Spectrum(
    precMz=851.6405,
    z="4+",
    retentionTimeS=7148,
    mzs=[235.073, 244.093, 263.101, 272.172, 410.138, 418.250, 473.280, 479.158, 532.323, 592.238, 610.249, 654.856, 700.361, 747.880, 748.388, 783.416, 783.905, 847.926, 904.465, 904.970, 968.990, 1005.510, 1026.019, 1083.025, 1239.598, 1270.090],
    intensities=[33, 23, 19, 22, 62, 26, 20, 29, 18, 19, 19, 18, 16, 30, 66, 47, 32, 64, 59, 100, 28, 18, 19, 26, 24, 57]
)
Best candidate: FDM(+15.99)SLQQDEENNELEAGEKSEEFRPFIR (fairly confident)
Modifications: oxidation on M3
Calculated mass: 3402.5310 Da
Mass error: +0.5 ppm
Explained intensity: 71%
Bond coverage: 13 of 27
Measured neutral mass: 3402.533 Da
Peak annotations:
| m/z | ion |
|---|---|
| 235.073 | int M(+15.99)S |
| 244.093 | int QD |
| 263.101 | b2 |
| 410.138 | b3 |
| 418.250 | y6(2+) |
| 479.158 | b4-H2O |
| 532.323 | y4 |
| 592.238 | b5-H2O |
| 610.249 | b5 |
| 654.856 | y10(2+) |
| 747.880 | y12(2+) |
| 783.416 | y13(2+) |
| 847.926 | y14(2+) |
| 904.465 | y15(2+) |
| 904.970 | y15(2+) 13C |
| 968.990 | y16(2+) |
| 1026.019 | y17(2+) |
| 1083.025 | y18(2+) |

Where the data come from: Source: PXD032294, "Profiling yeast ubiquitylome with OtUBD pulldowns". The sample was taken from Saccharomyces cerevisiae. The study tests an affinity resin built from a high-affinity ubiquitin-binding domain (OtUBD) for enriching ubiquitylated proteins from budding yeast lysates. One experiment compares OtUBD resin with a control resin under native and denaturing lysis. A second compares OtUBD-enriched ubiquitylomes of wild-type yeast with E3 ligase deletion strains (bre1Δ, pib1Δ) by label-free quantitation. Recorded for this sample: material: whole cell lysate, affinity pulldown eluate; medium: YPD; time: mid-exponential phase. Digested with trypsin. Recorded on Q Exactive.